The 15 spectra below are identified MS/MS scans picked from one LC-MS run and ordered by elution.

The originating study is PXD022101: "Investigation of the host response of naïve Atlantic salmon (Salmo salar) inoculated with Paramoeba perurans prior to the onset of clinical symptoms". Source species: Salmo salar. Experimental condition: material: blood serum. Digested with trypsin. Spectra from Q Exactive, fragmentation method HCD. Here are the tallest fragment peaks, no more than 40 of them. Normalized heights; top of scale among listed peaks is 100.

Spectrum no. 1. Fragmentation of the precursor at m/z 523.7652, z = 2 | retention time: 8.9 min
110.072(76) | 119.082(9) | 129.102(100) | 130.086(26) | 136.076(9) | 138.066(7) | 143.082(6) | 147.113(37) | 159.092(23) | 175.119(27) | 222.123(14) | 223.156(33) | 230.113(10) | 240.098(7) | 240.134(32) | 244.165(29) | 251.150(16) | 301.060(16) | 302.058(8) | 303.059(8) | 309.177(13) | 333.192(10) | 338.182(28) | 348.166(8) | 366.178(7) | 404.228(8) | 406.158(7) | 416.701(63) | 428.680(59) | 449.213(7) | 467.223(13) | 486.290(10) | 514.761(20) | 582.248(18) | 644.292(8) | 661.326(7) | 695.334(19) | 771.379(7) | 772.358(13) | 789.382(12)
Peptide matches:
1. EKQQEAWK	99%
Cleavages seen: 5 of 7
Source protein: Leucine-rich repeat-containing protein DDB_G0290503 isoform X1 (LOC106569441, A0ABM3CUI0)
Peak identities: 147.113 is y1; 333.192 is y2; 404.228 is y3; 661.326 is y5; 789.382 is y6; 129.102 is y1-H2O; 130.086 is y1-NH3; 771.379 is y6-H2O; 772.358 is y6-NH3; 240.134 is b2-H2O; 514.761 is precursor-H2O++; 159.092 is W immonium

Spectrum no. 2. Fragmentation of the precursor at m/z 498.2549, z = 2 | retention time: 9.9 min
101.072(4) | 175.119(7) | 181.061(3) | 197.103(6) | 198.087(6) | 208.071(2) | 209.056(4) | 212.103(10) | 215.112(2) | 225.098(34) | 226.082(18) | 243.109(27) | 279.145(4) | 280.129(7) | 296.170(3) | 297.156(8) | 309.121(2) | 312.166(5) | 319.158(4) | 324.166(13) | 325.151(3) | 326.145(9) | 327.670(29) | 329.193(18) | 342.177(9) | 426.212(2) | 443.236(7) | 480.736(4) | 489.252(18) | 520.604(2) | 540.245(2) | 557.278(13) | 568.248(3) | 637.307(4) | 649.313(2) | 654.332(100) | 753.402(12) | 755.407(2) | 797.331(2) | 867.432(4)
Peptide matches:
1. QNVPNNPGR	99%
Cleavages seen: 6 of 8
Source protein: Leucine-rich repeat-containing protein DDB_G0290503 isoform X1 (LOC106569441, A0ABM3CUI0)
Peak identities: 175.119 is y1; 329.193 is y3; 443.236 is y4; 557.278 is y5; 279.145 is y5++; 654.332 is y6; 327.670 is y6++; 753.402 is y7; 243.109 is b2; 342.177 is b3; 312.166 is y3-NH3; 426.212 is y4-NH3; 637.307 is y6-NH3; 319.158 is y6-NH3++; 225.098 is b2-H2O; 226.082 is b2-NH3; 324.166 is b3-H2O; 325.151 is b3-NH3; 101.072 is a1; 215.112 is a2; 489.252 is precursor-H2O++; 212.103 is int. PN; 326.145 is int. PNN

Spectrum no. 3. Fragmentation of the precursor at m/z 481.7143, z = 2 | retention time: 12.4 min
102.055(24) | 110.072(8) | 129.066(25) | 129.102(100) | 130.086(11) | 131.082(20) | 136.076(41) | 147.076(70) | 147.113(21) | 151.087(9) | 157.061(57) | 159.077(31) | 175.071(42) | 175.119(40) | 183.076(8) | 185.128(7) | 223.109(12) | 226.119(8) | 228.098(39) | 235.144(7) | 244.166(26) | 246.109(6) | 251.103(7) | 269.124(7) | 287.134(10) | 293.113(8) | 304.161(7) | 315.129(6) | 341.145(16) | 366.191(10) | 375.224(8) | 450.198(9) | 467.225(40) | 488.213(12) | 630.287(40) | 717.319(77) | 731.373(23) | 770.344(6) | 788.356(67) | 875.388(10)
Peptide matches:
1. SSASYYER	99%
Cleavages seen: 7 of 7
Source protein: Carboxypeptidase B2 (LOC106574315, A0A1S3MQX7)
Peak identities: 175.119 is y1; 304.161 is y2; 467.225 is y3; 630.287 is y4; 717.319 is y5; 788.356 is y6; 875.388 is y7; 175.071 is b2; 246.109 is b3; 287.134 is y2-NH3; 450.198 is y3-NH3; 770.344 is y6-H2O; 157.061 is b2-H2O; 228.098 is b3-H2O; 315.129 is b4-H2O; 147.076 is a2; 131.082 is int. SA-CO; 159.077 is int. SA; 223.109 is int. SY-CO; 251.103 is int. SY; 293.113 is int. YE; 102.055 is E immonium; 136.076 is Y immonium

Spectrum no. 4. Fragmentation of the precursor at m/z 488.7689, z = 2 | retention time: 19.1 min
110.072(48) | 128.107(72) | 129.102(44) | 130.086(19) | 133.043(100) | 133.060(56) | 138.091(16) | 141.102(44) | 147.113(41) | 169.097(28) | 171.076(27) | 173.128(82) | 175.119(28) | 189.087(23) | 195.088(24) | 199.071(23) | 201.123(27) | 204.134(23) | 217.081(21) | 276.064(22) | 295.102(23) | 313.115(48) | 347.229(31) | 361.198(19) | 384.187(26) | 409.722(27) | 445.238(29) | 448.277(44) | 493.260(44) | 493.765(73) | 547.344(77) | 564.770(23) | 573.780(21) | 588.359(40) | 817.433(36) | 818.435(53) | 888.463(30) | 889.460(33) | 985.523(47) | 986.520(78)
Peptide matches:
1. ESNVVTSLK	99%
Cleavages seen: 5 of 8
Source protein: Apolipoprotein B-100 (apoba, A0A1S3SQ44)
Peak identities: 147.113 is y1; 347.229 is y3; 448.277 is y4; 547.344 is y5; 217.081 is b2; 129.102 is y1-H2O; 130.086 is y1-NH3; 199.071 is b2-H2O; 313.115 is b3-H2O; 189.087 is a2
Probably mixed in: VTDC[Carbamidomethyl]PAGGDKVWR (3+), giving 175.119 is y1; 201.123 is b2; 361.198 is y2; 588.359 is y4; 817.433 is y7; 888.463 is y8; 985.523 is y9

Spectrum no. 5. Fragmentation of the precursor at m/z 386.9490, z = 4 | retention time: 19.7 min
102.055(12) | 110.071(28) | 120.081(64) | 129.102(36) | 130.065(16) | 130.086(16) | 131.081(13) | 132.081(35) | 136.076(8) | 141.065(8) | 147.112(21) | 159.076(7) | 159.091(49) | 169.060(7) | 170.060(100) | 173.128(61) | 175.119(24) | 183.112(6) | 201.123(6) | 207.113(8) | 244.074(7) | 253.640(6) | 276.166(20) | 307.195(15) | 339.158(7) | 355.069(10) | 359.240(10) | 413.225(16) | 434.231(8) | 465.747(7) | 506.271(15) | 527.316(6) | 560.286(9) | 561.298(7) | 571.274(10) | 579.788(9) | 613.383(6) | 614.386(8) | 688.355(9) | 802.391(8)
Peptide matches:
1. WSINNKNQFHTR	99%
Cleavages seen: 8 of 11
Peak identities: 175.119 is y1; 276.166 is y2; 413.225 is y3; 207.113 is y3++; 560.286 is y4; 688.355 is y5; 802.391 is y6; 465.747 is y7++; 579.788 is y9++; 571.274 is y9-NH3++; 110.071 is H immonium; 120.081 is F immonium; 159.091 is W immonium

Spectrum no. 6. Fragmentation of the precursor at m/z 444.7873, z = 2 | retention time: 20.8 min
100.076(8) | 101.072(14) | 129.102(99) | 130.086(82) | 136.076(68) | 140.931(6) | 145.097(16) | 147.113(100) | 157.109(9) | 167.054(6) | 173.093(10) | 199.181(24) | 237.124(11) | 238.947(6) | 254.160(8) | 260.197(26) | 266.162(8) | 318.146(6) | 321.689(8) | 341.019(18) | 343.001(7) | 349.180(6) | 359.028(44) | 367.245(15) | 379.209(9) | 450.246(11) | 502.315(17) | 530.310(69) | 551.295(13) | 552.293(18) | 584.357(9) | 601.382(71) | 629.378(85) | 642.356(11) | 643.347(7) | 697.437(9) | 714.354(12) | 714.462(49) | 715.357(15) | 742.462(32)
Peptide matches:
1. RPLYVLK	98%
Cleavages seen: 5 of 6
Source protein: Carboxypeptidase B2 (LOC106574315, A0A1S3MQX7)
Peak identities: 147.113 is y1; 260.197 is y2; 254.160 is b2; 367.245 is b3; 530.310 is b4; 629.378 is b5; 742.462 is b6; 129.102 is y1-H2O; 130.086 is y1-NH3; 502.315 is a4; 601.382 is a5; 714.462 is a6; 136.076 is Y immonium
Probably mixed in: ATYTAFGR (2+), giving 173.093 is b2; 379.209 is y3; 450.246 is y4; 551.295 is y5; 714.354 is y6

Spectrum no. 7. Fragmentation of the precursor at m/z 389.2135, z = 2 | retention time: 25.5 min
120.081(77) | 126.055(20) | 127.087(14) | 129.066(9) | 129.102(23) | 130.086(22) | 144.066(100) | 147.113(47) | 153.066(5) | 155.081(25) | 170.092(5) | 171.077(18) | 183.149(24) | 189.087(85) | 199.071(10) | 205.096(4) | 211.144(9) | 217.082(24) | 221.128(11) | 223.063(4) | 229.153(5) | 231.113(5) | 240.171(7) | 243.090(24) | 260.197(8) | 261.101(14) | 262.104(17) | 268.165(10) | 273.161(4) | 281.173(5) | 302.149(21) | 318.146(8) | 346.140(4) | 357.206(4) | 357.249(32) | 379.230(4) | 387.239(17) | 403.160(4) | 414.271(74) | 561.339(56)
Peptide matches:
1. DTFGPLK	90%
Cleavages seen: 5 of 6
Source protein: Complement C4 (LOC106573398, A0ABM3EVL7)
Peak identities: 147.113 is y1; 260.197 is y2; 357.249 is y3; 414.271 is y4; 561.339 is y5; 281.173 is y5++; 217.082 is b2; 129.102 is y1-H2O; 130.086 is y1-NH3; 199.071 is b2-H2O; 346.140 is b3-H2O; 403.160 is b4-H2O; 189.087 is a2; 127.087 is int. GP-CO; 155.081 is int. GP; 183.149 is int. PL-CO; 205.096 is int. FG; 211.144 is int. PL; 268.165 is int. GPL; 302.149 is int. FGP; 120.081 is F immonium

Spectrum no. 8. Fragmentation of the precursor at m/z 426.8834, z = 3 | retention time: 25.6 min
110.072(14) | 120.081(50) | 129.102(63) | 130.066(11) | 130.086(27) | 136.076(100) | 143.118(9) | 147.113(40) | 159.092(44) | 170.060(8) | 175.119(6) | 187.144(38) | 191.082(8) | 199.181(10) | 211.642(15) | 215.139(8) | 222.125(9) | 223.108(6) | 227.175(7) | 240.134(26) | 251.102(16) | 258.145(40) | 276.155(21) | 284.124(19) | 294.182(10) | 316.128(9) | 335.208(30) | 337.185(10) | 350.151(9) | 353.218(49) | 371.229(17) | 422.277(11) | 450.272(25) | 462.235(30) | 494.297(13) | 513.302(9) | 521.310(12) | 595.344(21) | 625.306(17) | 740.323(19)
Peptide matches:
1. EKLPADYWEK	99%
Cleavages seen: 6 of 9
Peak identities: 147.113 is y1; 276.155 is y2; 462.235 is y3; 740.323 is y5; 258.145 is b2; 371.229 is b3; 129.102 is y1-H2O; 130.086 is y1-NH3; 130.066 is y2-NH3++; 223.108 is y3-NH3++; 240.134 is b2-H2O; 353.218 is b3-H2O; 450.272 is b4-H2O; 521.310 is b5-H2O; 284.124 is int. PAD; 316.128 is int. WE; 350.151 is int. YW; 136.076 is Y immonium; 159.092 is W immonium

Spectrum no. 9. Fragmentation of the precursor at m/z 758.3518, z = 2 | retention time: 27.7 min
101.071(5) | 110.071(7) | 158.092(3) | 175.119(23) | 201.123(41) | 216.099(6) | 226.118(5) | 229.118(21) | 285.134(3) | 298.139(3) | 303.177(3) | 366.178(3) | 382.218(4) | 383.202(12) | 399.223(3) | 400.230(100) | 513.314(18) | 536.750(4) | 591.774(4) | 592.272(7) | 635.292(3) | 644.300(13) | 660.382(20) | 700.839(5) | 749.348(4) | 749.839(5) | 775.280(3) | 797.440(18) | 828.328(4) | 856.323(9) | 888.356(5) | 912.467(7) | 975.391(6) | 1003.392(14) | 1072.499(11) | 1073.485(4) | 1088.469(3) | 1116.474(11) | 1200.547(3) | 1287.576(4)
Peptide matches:
1. DLSQC[Carbamidomethyl]DHFIPQR	99%
Cleavages seen: 11 of 11
Source protein: Apolipoprotein B-100 isoform X1 (apobb.1, A0A1S3M8X5)
Peak identities: 175.119 is y1; 303.177 is y2; 400.230 is y3; 513.314 is y4; 660.382 is y5; 797.440 is y6; 399.223 is y6++; 912.467 is y7; 1072.499 is y8; 536.750 is y8++; 1200.547 is y9; 1287.576 is y10; 644.300 is y10++; 700.839 is y11++; 229.118 is b2; 856.323 is b7; 1003.392 is b8; 1116.474 is b9; 158.092 is y1-NH3; 382.218 is y3-H2O; 383.202 is y3-NH3; 591.774 is y9-H2O++; 592.272 is y9-NH3++; 635.292 is y10-H2O++; 298.139 is b3-H2O; 201.123 is a2; 828.328 is a7; 975.391 is a8; 749.348 is precursor-H2O++; 749.839 is precursor-NH3++; 216.099 is int. SQ; 226.118 is int. PQ; 285.134 is int. HF; 101.071 is Q immonium; 110.071 is H immonium

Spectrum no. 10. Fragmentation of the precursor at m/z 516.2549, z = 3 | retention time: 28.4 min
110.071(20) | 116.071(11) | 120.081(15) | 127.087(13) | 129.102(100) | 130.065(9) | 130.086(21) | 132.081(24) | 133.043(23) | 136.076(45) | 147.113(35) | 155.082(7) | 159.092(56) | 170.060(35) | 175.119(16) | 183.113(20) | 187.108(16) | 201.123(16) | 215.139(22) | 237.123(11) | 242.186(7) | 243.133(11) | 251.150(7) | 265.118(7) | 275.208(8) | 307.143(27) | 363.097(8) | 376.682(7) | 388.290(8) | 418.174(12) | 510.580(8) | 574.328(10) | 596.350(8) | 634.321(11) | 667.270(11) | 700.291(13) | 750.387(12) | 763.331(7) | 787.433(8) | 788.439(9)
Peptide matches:
1. WC[Carbamidomethyl]LHSIC[Carbamidomethyl]SDLKK	90%
Cleavages seen: 4 of 11
Peak identities: 147.113 is y1; 275.208 is y2; 388.290 is y3; 750.387 is y6; 129.102 is y1-H2O; 130.086 is y1-NH3; 510.580 is precursor-NH3+++; 363.097 is int. C[Carbamidomethyl]SD; 110.071 is H immonium; 133.043 is C(cam) immonium; 159.092 is W immonium

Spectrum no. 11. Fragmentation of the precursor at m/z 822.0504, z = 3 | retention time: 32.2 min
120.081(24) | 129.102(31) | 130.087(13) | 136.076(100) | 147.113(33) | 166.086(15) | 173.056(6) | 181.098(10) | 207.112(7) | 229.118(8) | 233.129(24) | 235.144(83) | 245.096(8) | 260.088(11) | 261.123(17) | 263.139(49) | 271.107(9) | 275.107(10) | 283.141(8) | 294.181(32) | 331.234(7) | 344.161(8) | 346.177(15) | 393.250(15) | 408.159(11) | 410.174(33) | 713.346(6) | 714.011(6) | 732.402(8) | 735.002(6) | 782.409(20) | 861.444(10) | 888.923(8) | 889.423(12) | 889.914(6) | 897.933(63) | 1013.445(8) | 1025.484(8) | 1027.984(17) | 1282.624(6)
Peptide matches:
1. YVM[Oxidation]PYPGQTEEKNEPYEVFK	90%
Cleavages seen: 9 of 19
Source protein: Alpha-2-macroglobulin (LOC106580921, A0A1S3NRT6)
Peak identities: 147.113 is y1; 294.181 is y2; 393.250 is y3; 782.409 is y6; 1025.484 is y8; 1282.624 is y10; 897.933 is y15++; 1027.984 is y17++; 263.139 is b2; 410.174 is b3; 129.102 is y1-H2O; 130.087 is y1-NH3; 888.923 is y15-H2O++; 889.423 is y15-NH3++; 346.177 is b3-CH4SO; 235.144 is a2; 229.118 is int. EV; 233.129 is int. PY-CO; 245.096 is int. M[Oxidation]P; 261.123 is int. PY; 283.141 is int. PGQ; 408.159 is int. M[Oxidation]PY; 120.081 is F immonium; 136.076 is Y immonium

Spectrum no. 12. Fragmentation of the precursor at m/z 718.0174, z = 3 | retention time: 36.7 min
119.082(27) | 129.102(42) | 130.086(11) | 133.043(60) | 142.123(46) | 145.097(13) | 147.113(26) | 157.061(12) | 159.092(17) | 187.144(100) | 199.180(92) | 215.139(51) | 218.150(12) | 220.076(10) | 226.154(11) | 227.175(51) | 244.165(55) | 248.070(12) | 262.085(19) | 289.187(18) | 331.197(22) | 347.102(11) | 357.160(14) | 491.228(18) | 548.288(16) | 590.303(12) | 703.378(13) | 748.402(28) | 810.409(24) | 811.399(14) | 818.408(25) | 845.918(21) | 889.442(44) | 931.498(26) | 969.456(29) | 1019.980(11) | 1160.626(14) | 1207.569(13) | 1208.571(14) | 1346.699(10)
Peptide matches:
1. ITC[Carbamidomethyl]SASGEWTKLDLVC[Carbamidomethyl]SPK	99%
Cleavages seen: 15 of 18
Peak identities: 147.113 is y1; 244.165 is y2; 331.197 is y3; 491.228 is y4; 590.303 is y5; 703.378 is y6; 818.408 is y7; 931.498 is y8; 1160.626 is y10; 1346.699 is y11; 810.409 is y14++; 845.918 is y15++; 889.442 is y16++; 969.456 is y17++; 1019.980 is y18++; 215.139 is b2; 129.102 is y1-H2O; 130.086 is y1-NH3; 226.154 is y2-H2O; 357.160 is b3-H2O; 187.144 is a2; 220.076 is int. C[Carbamidomethyl]S-CO; 248.070 is int. C[Carbamidomethyl]S; 262.085 is int. TC[Carbamidomethyl]; 133.043 is C(cam) immonium; 159.092 is W immonium

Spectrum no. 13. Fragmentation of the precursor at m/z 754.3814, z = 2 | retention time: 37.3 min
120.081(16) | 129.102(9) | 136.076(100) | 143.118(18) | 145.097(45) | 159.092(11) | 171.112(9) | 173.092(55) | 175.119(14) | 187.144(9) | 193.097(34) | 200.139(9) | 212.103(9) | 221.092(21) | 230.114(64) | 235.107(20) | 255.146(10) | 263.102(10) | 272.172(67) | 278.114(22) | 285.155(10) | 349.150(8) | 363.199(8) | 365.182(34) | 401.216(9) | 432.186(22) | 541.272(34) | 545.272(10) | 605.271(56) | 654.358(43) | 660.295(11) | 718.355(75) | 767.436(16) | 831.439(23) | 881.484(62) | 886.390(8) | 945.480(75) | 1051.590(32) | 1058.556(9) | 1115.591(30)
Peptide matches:
1. TAGYGINILGM[Oxidation]EPR	99%
Cleavages seen: 11 of 13
Source protein: Complement component C9 (c9, A0A1S3LT49)
Peak identities: 175.119 is y1; 272.172 is y2; 401.216 is y3; 605.271 is y5; 718.355 is y6; 831.439 is y7; 945.480 is y8; 1058.556 is y9; 1115.591 is y10; 173.092 is b2; 230.114 is b3; 255.146 is y2-NH3; 541.272 is y5-CH4SO; 654.358 is y6-CH4SO; 767.436 is y7-CH4SO; 881.484 is y8-CH4SO; 1051.590 is y10-CH4SO; 212.103 is b3-H2O; 432.186 is b5-H2O; 545.272 is b6-H2O; 660.295 is b7-NH3; 145.097 is a2; 143.118 is int. GI-CO; 171.112 is int. GI; 193.097 is int. GY-CO; 221.092 is int. GY; 278.114 is int. GYG; 285.155 is int. GIN; 349.150 is int. AGYG; 136.076 is Y immonium

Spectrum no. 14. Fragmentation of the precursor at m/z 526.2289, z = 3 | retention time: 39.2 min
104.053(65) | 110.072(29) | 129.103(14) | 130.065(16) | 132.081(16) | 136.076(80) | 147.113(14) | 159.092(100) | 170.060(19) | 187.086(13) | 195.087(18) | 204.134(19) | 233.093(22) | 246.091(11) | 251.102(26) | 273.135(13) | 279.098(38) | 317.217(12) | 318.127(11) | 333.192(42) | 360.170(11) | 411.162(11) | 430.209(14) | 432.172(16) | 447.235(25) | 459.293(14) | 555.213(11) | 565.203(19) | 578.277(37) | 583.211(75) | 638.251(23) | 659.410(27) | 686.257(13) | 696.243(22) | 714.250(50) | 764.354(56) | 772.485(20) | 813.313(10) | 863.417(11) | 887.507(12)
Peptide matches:
1. HGTDDGMVWMNWK	99%
Cleavages seen: 9 of 12
Peak identities: 147.113 is y1; 333.192 is y2; 447.235 is y3; 578.277 is y4; 764.354 is y5; 863.417 is y6; 195.087 is b2; 411.162 is b4; 583.211 is b6; 714.250 is b7; 813.313 is b8; 129.103 is y1-H2O; 430.209 is y3-NH3; 565.203 is b6-H2O; 696.243 is b7-H2O; 555.213 is a6; 686.257 is a7; 246.091 is int. MN; 318.127 is int. WM; 432.172 is int. WMN; 104.053 is M immonium; 110.072 is H immonium; 159.092 is W immonium

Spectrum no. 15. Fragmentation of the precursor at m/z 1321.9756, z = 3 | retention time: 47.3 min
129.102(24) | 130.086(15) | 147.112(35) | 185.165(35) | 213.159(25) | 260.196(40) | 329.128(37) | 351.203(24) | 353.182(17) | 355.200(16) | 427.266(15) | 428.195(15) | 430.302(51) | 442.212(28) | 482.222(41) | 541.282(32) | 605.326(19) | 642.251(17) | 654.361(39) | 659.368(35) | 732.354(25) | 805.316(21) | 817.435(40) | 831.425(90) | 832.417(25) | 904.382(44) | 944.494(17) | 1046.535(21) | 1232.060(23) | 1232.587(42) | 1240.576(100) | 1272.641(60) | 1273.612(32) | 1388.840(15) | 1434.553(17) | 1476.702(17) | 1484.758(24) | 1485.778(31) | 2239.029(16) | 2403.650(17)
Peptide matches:
1. VLPAC[Carbamidomethyl]LPEKDYVVPPGTEC[Carbamidomethyl]YVTGWGETQGTGGDGLLK	90%
Cleavages seen: 11 of 36
Source protein: Plasminogen (plg, A0A1S3S8H0)
Peak identities: 147.112 is y1; 260.196 is y2; 430.302 is y4; 659.368 is y7; 817.435 is y9; 1046.535 is y11; 1240.576 is y24++; 213.159 is b2; 541.282 is b5; 654.361 is b6; 1484.758 is b13; 1273.612 is b23++; 129.102 is y1-H2O; 130.086 is y1-NH3; 1232.060 is y24-NH3++; 831.425 is b15-NH3++; 185.165 is a2; 329.128 is int. PAC[Carbamidomethyl]; 351.203 is int. VPPG; 353.182 is int. PPGT; 442.212 is int. LPAC[Carbamidomethyl]; 482.222 is int. PPGTE; 642.251 is int. PPGTEC[Carbamidomethyl]; 732.354 is int. PEKDYV